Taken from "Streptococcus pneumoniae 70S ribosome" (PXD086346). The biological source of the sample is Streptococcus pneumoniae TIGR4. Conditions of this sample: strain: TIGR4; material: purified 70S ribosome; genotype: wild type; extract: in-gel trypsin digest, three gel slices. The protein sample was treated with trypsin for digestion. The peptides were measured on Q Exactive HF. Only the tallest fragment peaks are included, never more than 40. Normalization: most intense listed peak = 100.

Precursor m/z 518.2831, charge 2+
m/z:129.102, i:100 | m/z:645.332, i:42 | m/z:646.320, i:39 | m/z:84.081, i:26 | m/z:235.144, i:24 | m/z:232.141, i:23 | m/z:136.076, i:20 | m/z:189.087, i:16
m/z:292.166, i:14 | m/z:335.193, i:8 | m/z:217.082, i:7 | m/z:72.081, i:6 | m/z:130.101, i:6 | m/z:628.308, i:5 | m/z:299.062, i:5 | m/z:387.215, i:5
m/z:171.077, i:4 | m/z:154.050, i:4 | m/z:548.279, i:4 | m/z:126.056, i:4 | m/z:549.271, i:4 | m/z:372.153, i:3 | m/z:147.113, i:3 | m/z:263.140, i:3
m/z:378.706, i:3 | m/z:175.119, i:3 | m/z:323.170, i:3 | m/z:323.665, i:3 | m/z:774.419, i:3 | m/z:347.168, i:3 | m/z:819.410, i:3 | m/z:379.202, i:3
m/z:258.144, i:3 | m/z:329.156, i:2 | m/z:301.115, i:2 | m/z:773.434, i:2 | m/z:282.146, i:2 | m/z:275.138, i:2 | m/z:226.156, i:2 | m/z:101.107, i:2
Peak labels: y1 = 175.119 | y2 = 232.141 | y5 = 548.279 | y6 = 645.332 | y6++ = 323.170 | y7 = 773.434 | y7++ = 387.215 | b2 = 263.140 | y3-NH3 = 329.156 | y6-NH3 = 628.308 | y7-NH3++ = 378.706 | a2 = 235.144 | imm(V) = 72.081 | imm(K-NH3) = 84.081 | imm(K) = 101.107 | imm(Y) = 136.076
Potential peptides:
1) VYKPTTNGR | confident, 99%
Mods: none; Formula: C45H74N14O14; Theoretical neutral mass: 1034.5509 Da; Precursor mass error: +0.7 ppm; Share of listed intensity explained: 42%; Protein: Large ribosomal subunit protein uL2 (rplB, Q97SV2); Location: 5-13; Residues the ladder does not order: V1-Y2, T5-N7